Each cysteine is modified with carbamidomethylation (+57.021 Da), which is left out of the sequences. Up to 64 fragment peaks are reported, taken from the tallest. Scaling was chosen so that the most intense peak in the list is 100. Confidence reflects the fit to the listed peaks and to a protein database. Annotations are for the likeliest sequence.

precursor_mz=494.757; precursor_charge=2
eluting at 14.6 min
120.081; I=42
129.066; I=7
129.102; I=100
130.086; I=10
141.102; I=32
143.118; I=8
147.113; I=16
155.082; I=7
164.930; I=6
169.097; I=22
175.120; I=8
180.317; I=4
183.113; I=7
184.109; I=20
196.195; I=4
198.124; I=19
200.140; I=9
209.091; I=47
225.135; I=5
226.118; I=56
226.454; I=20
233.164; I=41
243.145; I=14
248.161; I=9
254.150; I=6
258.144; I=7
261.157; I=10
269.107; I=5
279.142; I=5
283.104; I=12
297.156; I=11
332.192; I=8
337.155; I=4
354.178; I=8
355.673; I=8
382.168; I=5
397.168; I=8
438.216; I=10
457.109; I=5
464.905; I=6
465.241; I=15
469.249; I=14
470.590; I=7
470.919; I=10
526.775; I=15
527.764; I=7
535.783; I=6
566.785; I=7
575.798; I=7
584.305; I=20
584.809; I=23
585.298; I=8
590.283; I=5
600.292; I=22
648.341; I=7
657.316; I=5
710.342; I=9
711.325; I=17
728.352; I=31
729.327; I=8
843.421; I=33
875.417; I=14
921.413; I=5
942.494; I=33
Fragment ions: 120.081 -> F immonium | 129.102 -> y1-H2O | 130.086 -> y1-NH3 | 147.113 -> y1 | 233.164 -> a2 | 243.145 -> b2-H2O | 261.157 -> b2 | 332.192 -> y3 | 355.673 -> b6-H2O^2+ | 438.216 -> y7^2+ | 469.249 -> y4 | 600.292 -> y5 | 657.316 -> b5 | 710.342 -> b6-H2O | 711.325 -> b6-NH3 | 728.352 -> b6 | 875.417 -> y7
Hits:
1. LFQMHANK - confident, 99%
Modifications: none; Calculated monoisotopic mass: 987.4960 Da; Explained intensity: 39%; Cleavages seen: 7 of 7; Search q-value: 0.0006; Precursor neutral mass: 987.499 Da; Order not shown by the fragments: none

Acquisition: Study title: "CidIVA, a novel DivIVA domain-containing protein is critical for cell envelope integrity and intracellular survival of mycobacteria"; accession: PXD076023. The sample: organism: Mycobacterium smegmatis; material: cell lysate immunoprecipitate; treatment: anti-FLAG pull-down; time: 12 h growth. Digestion was done with trypsin. Mass spectrometer: orbitrap. Fragmentation method: HCD.